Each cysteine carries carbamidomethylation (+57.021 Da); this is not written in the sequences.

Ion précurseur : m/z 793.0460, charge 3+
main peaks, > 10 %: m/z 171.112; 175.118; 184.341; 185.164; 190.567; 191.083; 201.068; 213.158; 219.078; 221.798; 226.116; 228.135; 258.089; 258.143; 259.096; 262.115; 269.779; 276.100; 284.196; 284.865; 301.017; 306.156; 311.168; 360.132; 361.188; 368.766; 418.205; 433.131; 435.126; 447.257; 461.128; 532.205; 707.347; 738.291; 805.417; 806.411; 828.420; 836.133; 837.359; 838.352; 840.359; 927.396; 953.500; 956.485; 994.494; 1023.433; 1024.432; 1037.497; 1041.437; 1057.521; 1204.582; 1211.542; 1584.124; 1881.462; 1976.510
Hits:
  EVVHNQVFNVGINSENYQMR	0.90
PTMs: none; Elemental formula: C102H157N31O33S; Precursor error: -5.0 ppm; Matched intensity: 29%; Bond coverage: 9 of 19; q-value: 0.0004; Protein match: NAD-dependent epimerase/dehydratase (NITMOv2_3409, A0A0K2GFS2); Protein positions: 225-244; Precursor neutral mass: 2376.116 Da; Residues the ladder does not order: E1-Q6, N9-V10, G11-I12, E15-Q18
Peaks accounted for:
175.118  y_1
306.156  y_2
361.188  internal VFN
418.205  internal FNVG
707.347  b_6
806.411  b_7
840.359  y_6
927.396  y_7
953.500  b_8
1023.433  y_8-18
1024.432  y_8-17
1041.437  y_8
1211.542  y_10

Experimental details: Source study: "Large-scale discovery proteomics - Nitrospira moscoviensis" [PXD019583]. The sample was sourced from Nitrospira moscoviensis. Experimental condition: run type: fraction series; strain: M-1; genome: NZ_CP011801.1; material: cells; medium: NOB mineral salts medium with nitrite; setting: membrane bioreactor, steady state; extract: soluble protein fraction, high pH reversed-phase fractionated; fraction: high pH fraction 6. The peptides come from proteins digested with trypsin. Source instrument: Q Exactive.